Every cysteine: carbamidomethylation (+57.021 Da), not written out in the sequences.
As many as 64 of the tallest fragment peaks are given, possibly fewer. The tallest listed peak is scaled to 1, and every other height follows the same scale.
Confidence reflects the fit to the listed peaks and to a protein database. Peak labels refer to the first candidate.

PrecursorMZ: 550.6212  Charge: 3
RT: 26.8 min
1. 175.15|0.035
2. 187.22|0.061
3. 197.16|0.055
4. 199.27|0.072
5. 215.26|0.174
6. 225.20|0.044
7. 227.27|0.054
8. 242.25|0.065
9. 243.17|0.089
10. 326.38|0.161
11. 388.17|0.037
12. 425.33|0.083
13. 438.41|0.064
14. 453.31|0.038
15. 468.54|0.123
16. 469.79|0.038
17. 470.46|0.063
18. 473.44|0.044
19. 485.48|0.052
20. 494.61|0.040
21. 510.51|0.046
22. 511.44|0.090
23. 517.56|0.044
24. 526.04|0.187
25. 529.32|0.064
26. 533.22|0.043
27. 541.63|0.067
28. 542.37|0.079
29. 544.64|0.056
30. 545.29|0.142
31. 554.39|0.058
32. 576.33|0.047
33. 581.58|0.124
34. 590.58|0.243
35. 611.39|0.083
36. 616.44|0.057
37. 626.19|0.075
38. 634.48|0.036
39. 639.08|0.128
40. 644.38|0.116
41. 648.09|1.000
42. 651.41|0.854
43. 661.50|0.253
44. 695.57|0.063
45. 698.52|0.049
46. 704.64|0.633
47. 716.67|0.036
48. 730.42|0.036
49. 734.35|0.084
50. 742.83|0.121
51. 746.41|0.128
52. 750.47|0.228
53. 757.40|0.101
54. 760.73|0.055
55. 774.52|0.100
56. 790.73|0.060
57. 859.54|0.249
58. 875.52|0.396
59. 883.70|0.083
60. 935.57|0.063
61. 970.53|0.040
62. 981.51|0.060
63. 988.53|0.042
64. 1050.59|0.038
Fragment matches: y1 +R at 175.15, y3 +HL at 425.33, y4 +E at 554.39, y5 +P at 651.41, y5^2+ at 326.38, y6 +V at 750.47, y8 +GK at 935.57, y8^2+ at 468.54, y9 +D at 1050.59, y9^2+ at 526.04, y10^2+ +E at 590.58, y11^2+ +D at 648.09, y12^2+ +I at 704.64, b2 +EL at 243.17, y10-18^2+ at 581.58, y11-18^2+ at 639.08, b2-18 at 225.20, b4-18 at 453.31, b9-18 at 981.51, a2 at 215.26
Best match: ELIDEDGKVPEHLR (confidence 0.99)
Chemical formula: C71H116N20O25; Calculated monoisotopic mass: 1648.8420 Da; Error: -0.2 ppm; Share of listed intensity explained: 55%; Bond coverage: 10 of 13; Neutral mass: 1648.842 Da; Order taken from the database: E1-L2, G7-K8, H12-L13

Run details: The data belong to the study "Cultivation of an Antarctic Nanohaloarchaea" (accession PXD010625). Experimental condition: run type: fraction series; organism: Candidatus Nanohaloarchaeum antarcticus with Halorubrum lacusprofundi (enrichment co-culture); material: cells (whole cell protein extract); extract: SDS-PAGE gel slice, in-gel trypsin digest; fraction: gel slice 95-175 kDa. Digestion was done with trypsin. Mass spectrometer: Orbitrap Fusion Lumos. Fragment tolerance: 0.5 m/z.